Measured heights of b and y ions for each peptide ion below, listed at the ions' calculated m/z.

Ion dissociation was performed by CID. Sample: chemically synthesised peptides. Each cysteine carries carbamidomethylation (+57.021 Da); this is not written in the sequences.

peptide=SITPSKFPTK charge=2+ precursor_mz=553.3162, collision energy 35
1) 201.123 11 "b2"
2) 248.160 1 "y2"
3) 302.171 15 "b3"
4) 345.213 6 "y3"
5) 354.208 2 "y6(2+)"
6) 381.213 1 "b7(2+)"
7) 399.224 1 "b4"
8) 402.734 26 "y7(2+)"
9) 429.740 1 "b8(2+)"
10) 453.258 100 "y8(2+)"
11) 480.263 1 "b9(2+)"
12) 486.256 1 "b5"
13) 492.282 5 "y4"
14) 509.800 1 "y9(2+)"
15) 614.351 1 "b6"
16) 620.377 1 "y5"
17) 707.409 4 "y6"
18) 761.419 5 "b7"
19) 804.461 73 "y7"
20) 858.472 1 "b8"
21) 905.509 23 "y8"
22) 959.520 4 "b9"
23) 1018.593 1 "y9"

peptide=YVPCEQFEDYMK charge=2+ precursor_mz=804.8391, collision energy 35
1) 263.139 1 "b2"
2) 278.153 1 "y2"
3) 360.192 1 "b3"
4) 416.681 1 "y6(2+)"
5) 441.217 1 "y3"
6) 520.222 1 "b4"
7) 545.232 1 "y8(2+)"
8) 556.244 1 "y4"
9) 625.247 1 "y9(2+)"
10) 649.265 1 "b5"
11) 673.773 100 "y10(2+)"
12) 685.286 1 "y5"
13) 723.307 1 "y11(2+)"
14) 777.324 1 "b6"
15) 832.355 1 "y6"
16) 924.392 1 "b7"
17) 960.413 1 "y7"
18) 1053.435 1 "b8"
19) 1089.456 1 "y8"
20) 1168.462 1 "b9"
21) 1249.486 1 "y9"
22) 1331.525 1 "b10"
23) 1346.539 7 "y10"
24) 1445.608 1 "y11"
25) 1462.565 1 "b11"

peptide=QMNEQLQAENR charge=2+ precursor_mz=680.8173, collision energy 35
1) 260.106 6 "b2"
2) 289.162 24 "y2"
3) 365.696 1 "y6(2+)"
4) 374.149 2 "b3"
5) 418.204 38 "y3"
6) 429.725 1 "y7(2+)"
7) 489.242 100 "y4"
8) 494.246 2 "y8(2+)"
9) 503.192 7 "b4"
10) 551.268 10 "y9(2+)"
11) 617.300 88 "y5"
12) 631.250 8 "b5"
13) 730.384 59 "y6"
14) 744.334 10 "b6"
15) 858.443 35 "y7"
16) 872.393 14 "b7"
17) 943.430 6 "b8"
18) 987.485 12 "y8"
19) 1072.473 10 "b9"
20) 1101.528 31 "y9"
21) 1186.516 5 "b10"
22) 1232.569 1 "y10"

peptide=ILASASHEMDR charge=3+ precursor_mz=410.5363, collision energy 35
1) 175.119 1 "y1"
2) 211.097 1 "y3(2+)"
3) 227.175 11 "b2"
4) 275.618 1 "y4(2+)"
5) 290.146 1 "y2"
6) 298.213 1 "b3"
7) 340.690 1 "b7(2+)"
8) 344.148 1 "y5(2+)"
9) 385.245 1 "b4"
10) 387.664 1 "y6(2+)"
11) 405.211 1 "b8(2+)"
12) 421.186 1 "y3"
13) 423.182 1 "y7(2+)"
14) 456.282 1 "b5"
15) 466.698 4 "y8(2+)"
16) 502.217 100 "y9(2+)"
17) 528.245 1 "b10(2+)"
18) 543.314 1 "b6"
19) 550.229 1 "y4"
20) 558.759 14 "y10(2+)"
21) 680.373 1 "b7"
22) 687.288 1 "y5"
23) 774.320 1 "y6"
24) 809.415 1 "b8"
25) 845.357 1 "y7"

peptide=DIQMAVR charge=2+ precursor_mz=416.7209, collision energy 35
1) 175.119 11 "y1"
2) 229.118 38 "b2"
3) 238.636 1 "y4(2+)"
4) 274.187 12 "y2"
5) 302.665 57 "y5(2+)"
6) 345.224 19 "y3"
7) 357.177 27 "b3"
8) 359.207 2 "y6(2+)"
9) 476.265 50 "y4"
10) 488.217 9 "b4"
11) 559.254 10 "b5"
12) 604.324 100 "y5"
13) 658.323 12 "b6"
14) 717.408 1 "y6"

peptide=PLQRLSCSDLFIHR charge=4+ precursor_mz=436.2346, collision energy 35
1) 142.425 1 "y3(3+)"
2) 156.593 2 "y2(2+)"
3) 175.119 7 "y1"
4) 191.448 1 "y4(3+)"
5) 211.144 5 "b2"
6) 213.135 9 "y3(2+)"
7) 229.143 1 "y5(3+)"
8) 248.156 2 "b4(2+)"
9) 267.485 1 "y6(3+)"
10) 286.669 13 "y4(2+)"
11) 304.698 1 "b5(2+)"
12) 312.178 34 "y2"
13) 339.203 4 "b3"
14) 343.211 34 "y5(2+)"
15) 348.214 1 "b6(2+)"
16) 349.840 1 "y8(3+)"
17) 400.724 1 "y6(2+)"
18) 416.545 1 "y10(3+)"
19) 425.262 54 "y3"
20) 428.229 6 "b7(2+)"
21) 444.240 1 "y7(2+)"
22) 468.579 2 "y11(3+)"
23) 471.745 1 "b8(2+)"
24) 495.304 2 "b4"
25) 523.273 4 "b13(3+)"
26) 524.256 3 "y8(2+)"
27) 529.258 100 "b9(2+)"
28) 548.959 33 "y13(3+)"
29) 567.772 2 "y9(2+)"
30) 572.330 28 "y4"
31) 585.800 37 "b10(2+)"
32) 608.388 2 "b5"
33) 624.314 1 "y10(2+)"
34) 659.335 11 "b11(2+)"
35) 685.414 2 "y5"
36) 695.420 2 "b6"
37) 702.364 1 "y11(2+)"
38) 715.877 1 "b12(2+)"
39) 766.394 1 "y12(2+)"
40) 800.441 1 "y6"
41) 855.451 1 "b7"
42) 887.473 1 "y7"
43) 942.483 1 "b8"
44) 1057.510 2 "b9"
45) 1170.594 1 "b10"
46) 1317.662 1 "b11"

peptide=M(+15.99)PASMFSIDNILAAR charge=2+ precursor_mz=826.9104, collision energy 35
1) 245.095 5 "b2"
2) 246.156 4 "y2"
3) 316.133 11 "b3"
4) 317.193 23 "y3"
5) 403.165 8 "b4"
6) 430.277 26 "y4"
7) 443.261 1 "y8(2+)"
8) 534.205 13 "b5"
9) 543.361 9 "y5"
10) 560.311 2 "y10(2+)"
11) 657.404 29 "y6"
12) 669.348 4 "y12(2+)"
13) 681.273 21 "b6"
14) 704.866 6 "y13(2+)"
15) 753.393 9 "y14(2+)"
16) 768.305 10 "b7"
17) 772.431 63 "y7"
18) 881.390 6 "b8"
19) 885.515 34 "y8"
20) 972.547 93 "y9"
21) 996.417 12 "b9"
22) 1110.459 3 "b10"
23) 1119.616 100 "y10"
24) 1223.543 10 "b11"
25) 1250.656 34 "y11"
26) 1336.628 12 "b12"
27) 1337.688 78 "y12"
28) 1407.665 5 "b13"
29) 1408.725 16 "y13"
30) 1478.702 6 "b14"
31) 1505.778 3 "y14"

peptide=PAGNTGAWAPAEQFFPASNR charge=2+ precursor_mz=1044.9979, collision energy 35
1) 340.162 2 "b4"
2) 376.194 1 "y3"
3) 441.209 1 "b5"
4) 447.231 1 "y4"
5) 498.231 1 "b6"
6) 544.284 29 "y5"
7) 569.268 2 "b7"
8) 632.309 1 "y11(2+)"
9) 691.352 11 "y6"
10) 755.347 4 "b8"
11) 760.868 1 "y13(2+)"
12) 796.386 1 "y14(2+)"
13) 826.384 15 "b9"
14) 838.421 7 "y7"
15) 875.421 1 "y16(2+)"
16) 923.437 1 "b10"
17) 932.442 2 "y17(2+)"
18) 960.953 2 "y18(2+)"
19) 966.479 8 "y8"
20) 994.474 2 "b11"
21) 1095.522 5 "y9"
22) 1123.517 4 "b12"
23) 1166.559 3 "y10"
24) 1251.575 3 "b13"
25) 1263.612 100 "y11"
26) 1334.649 40 "y12"
27) 1398.644 5 "b14"
28) 1520.728 20 "y13"
29) 1545.712 16 "b15"
30) 1591.765 3 "y14"
31) 1642.765 1 "b16"
32) 1648.787 6 "y15"
33) 1713.802 2 "b17"
34) 1749.834 2 "y16"
35) 1800.834 1 "b18"
36) 1863.877 1 "y17"
37) 1914.877 1 "b19"
38) 1920.899 1 "y18"

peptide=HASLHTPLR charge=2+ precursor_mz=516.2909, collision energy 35
1) 175.119 7 "y1"
2) 209.103 53 "b2"
3) 243.655 1 "y4(2+)"
4) 273.643 1 "b5(2+)"
5) 288.203 1 "y2"
6) 296.135 7 "b3"
7) 312.185 3 "y5(2+)"
8) 324.167 1 "b6(2+)"
9) 368.727 2 "y6(2+)"
10) 385.256 17 "y3"
11) 409.219 10 "b4"
12) 412.243 4 "y7(2+)"
13) 429.235 1 "b8(2+)"
14) 447.761 28 "y8(2+)"
15) 486.303 24 "y4"
16) 546.278 10 "b5"
17) 623.362 36 "y5"
18) 647.326 7 "b6"
19) 736.446 23 "y6"
20) 744.379 1 "b7"
21) 823.478 100 "y7"
22) 857.463 8 "b8"
23) 894.516 23 "y8"

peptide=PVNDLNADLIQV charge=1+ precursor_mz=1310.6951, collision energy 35
1) 426.198 8 "b4"
2) 472.313 1 "y4"
3) 539.282 10 "b5"
4) 587.340 1 "y5"
5) 653.325 14 "b6"
6) 658.377 1 "y6"
7) 724.362 26 "b7"
8) 772.420 3 "y7"
9) 839.389 56 "b8"
10) 885.504 4 "y8"
11) 952.473 50 "b9"
12) 1000.531 1 "y9"
13) 1065.557 100 "b10"
14) 1114.574 3 "y10"
15) 1193.616 53 "b11"

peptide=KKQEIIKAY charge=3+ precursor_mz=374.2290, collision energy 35
1) 182.081 20 "y1"
2) 191.110 1 "y3(2+)"
3) 253.118 9 "y2"
4) 257.653 4 "b4(2+)"
5) 304.194 7 "y5(2+)"
6) 314.195 25 "b5(2+)"
7) 368.716 2 "y6(2+)"
8) 370.737 1 "b6(2+)"
9) 381.213 20 "y3"
10) 385.256 2 "b3"
11) 432.745 2 "y7(2+)"
12) 434.784 6 "b7(2+)"
13) 494.297 100 "y4"
14) 496.792 27 "y8(2+)"
15) 514.298 3 "b4"
16) 607.381 13 "y5"
17) 627.382 1 "b5"
18) 736.424 1 "y6"
19) 740.466 2 "b6"
20) 864.483 1 "y7"

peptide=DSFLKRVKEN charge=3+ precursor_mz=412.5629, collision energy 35
1) 133.061 1 "y1"
2) 203.066 8 "b2"
3) 245.137 1 "y4(2+)"
4) 262.103 1 "y2"
5) 296.160 1 "b5(2+)"
6) 323.188 4 "y5(2+)"
7) 350.135 2 "b3"
8) 374.211 100 "b6(2+)"
9) 387.235 10 "y6(2+)"
10) 390.198 1 "y3"
11) 423.745 1 "b7(2+)"
12) 443.777 29 "y7(2+)"
13) 463.219 1 "b4"
14) 487.793 5 "b8(2+)"
15) 489.267 2 "y4"
16) 517.311 56 "y8(2+)"
17) 552.314 9 "b9(2+)"
18) 645.368 1 "y5"
19) 747.415 1 "b6"
20) 773.463 1 "y6"
21) 846.483 1 "b7"
22) 886.547 1 "y7"
23) 974.578 1 "b8"

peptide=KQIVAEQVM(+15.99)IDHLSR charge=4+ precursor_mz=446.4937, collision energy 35
1) 129.084 2 "b2(2+)"
2) 171.436 1 "y4(3+)"
3) 175.119 1 "y1"
4) 188.121 1 "y3(2+)"
5) 235.160 6 "b4(2+)"
6) 247.473 1 "y6(3+)"
7) 256.651 4 "y4(2+)"
8) 262.151 3 "y2"
9) 270.679 7 "b5(2+)"
10) 296.485 3 "y7(3+)"
11) 314.164 3 "y5(2+)"
12) 329.508 10 "y8(3+)"
13) 335.200 23 "b6(2+)"
14) 370.245 18 "b3"
15) 370.706 18 "y6(2+)"
16) 372.194 20 "y9(3+)"
17) 375.235 4 "y3"
18) 399.229 20 "b7(2+)"
19) 415.208 20 "y10(3+)"
20) 438.887 18 "y11(3+)"
21) 444.224 1 "y7(2+)"
22) 448.764 1 "b8(2+)"
23) 469.313 30 "b4"
24) 470.247 8 "b12(3+)"
25) 471.910 4 "y12(3+)"
26) 493.758 100 "y8(2+)"
27) 507.941 3 "b13(3+)"
28) 509.605 3 "y13(3+)"
29) 512.294 4 "y4"
30) 522.281 17 "b9(2+)"
31) 536.952 1 "b14(3+)"
32) 540.350 23 "b5"
33) 557.787 45 "y9(2+)"
34) 622.309 15 "y10(2+)"
35) 627.321 5 "y5"
36) 636.337 1 "b11(2+)"
37) 657.827 15 "y11(2+)"
38) 669.393 12 "b6"
39) 707.361 2 "y12(2+)"
40) 740.405 1 "y6"
41) 763.903 1 "y13(2+)"
42) 797.452 8 "b7"
43) 887.440 1 "y7"
44) 896.520 1 "b8"